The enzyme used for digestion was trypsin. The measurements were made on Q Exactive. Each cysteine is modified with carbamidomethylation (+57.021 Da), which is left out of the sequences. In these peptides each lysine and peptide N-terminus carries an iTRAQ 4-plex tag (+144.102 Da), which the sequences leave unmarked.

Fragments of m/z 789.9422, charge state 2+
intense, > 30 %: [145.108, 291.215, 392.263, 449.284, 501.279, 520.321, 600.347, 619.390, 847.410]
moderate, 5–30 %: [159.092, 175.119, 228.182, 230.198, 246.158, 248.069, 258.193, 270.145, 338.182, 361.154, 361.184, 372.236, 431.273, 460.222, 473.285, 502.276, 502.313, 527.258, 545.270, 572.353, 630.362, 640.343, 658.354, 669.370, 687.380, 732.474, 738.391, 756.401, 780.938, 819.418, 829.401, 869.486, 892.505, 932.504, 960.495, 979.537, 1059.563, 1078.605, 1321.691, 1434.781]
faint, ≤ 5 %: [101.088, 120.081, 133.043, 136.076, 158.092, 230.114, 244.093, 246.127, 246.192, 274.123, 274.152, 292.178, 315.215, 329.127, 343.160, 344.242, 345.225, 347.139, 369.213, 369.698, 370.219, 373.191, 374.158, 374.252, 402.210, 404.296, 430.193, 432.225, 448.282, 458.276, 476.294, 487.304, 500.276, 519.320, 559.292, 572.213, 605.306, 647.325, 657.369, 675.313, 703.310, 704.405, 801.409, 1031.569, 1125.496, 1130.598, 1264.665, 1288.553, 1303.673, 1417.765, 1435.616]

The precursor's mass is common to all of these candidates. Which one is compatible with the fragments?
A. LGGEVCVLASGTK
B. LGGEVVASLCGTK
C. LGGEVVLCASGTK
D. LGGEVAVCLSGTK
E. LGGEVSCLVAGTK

Answer: E
Counting the matched b and y ions gives 13 for A, 13 for B, 13 for C, 13 for D and 21 for E.

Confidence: 0.99
Annotated peaks: imm(C(cam)) (133.043), tag ion (145.108), int AGT (230.114), a1 (230.198), int GGE (244.093), int CL-28 (246.127), int SC (248.069), b1 (258.193), int CL (274.123), y1 (291.215), b2 (315.215), int VSC-18 (329.127), int GGEV (343.160), a3 (344.242), int VSC (347.139), int SCL (361.154), b3 (372.236), int CLV (373.191), y2-18 (374.252), y2 (392.263), y3-18 (431.273), y3 (449.284), int VSCL (460.222), a4 (473.285), b4 (501.279), y4-18 (502.313), y4 (520.321), a5 (572.353), b5 (600.347), y5 (619.390), b6-18 (669.370), b6 (687.380), y6 (732.474), prec-18^2 (780.938), a7 (819.418), b7-18 (829.401), b7 (847.410), y7 (892.505), a8 (932.504), b8 (960.495), y8 (979.537), a9 (1031.569), b9 (1059.563), y9 (1078.605), b10 (1130.598), y11 (1264.665), y12-18 (1303.673), y12 (1321.691)